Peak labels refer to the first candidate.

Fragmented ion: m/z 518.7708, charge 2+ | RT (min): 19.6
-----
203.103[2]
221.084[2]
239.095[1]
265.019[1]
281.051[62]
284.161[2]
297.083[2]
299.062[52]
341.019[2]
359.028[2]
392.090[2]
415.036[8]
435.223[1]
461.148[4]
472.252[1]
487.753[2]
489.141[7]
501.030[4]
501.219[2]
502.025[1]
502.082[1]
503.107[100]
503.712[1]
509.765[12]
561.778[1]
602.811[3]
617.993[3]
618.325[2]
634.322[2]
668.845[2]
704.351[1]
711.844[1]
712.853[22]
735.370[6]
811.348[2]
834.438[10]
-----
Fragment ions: y5+ 634.322 | y6+ 735.370 | y7+ 834.438 | b2+ 203.103 | b3-H2O+ 284.161 | parent-H2O++ 509.765
Best match: TTVTNEIMK [0.90]
Modified residues: none; Calculated mass: 1035.5270 Da; Matched intensity: 10%; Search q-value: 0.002; Protein's organism: Staphylococcus aureus

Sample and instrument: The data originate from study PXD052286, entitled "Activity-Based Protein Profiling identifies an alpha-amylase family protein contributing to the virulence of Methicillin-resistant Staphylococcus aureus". Organism(s): Staphylococcus aureus. Live cells labelled with biotinylated probes (2 µM) or DMSO, lysed in RIPA, streptavidin enrichment, on-bead trypsin digestion, C18 cleanup; nanoLC C18 60 min gradient, Orbitrap Exploris 480 DDA Top20; Proteome Discoverer 2.5. The sample: strain: USA300 JE2; material: cells; medium: tryptic soy agar with 100 mM MgCl2; time: 24 h growth; extract: streptavidin enrichment of probe-labelled proteins. Digestion enzyme: trypsin. The spectra were recorded with CID fragmentation.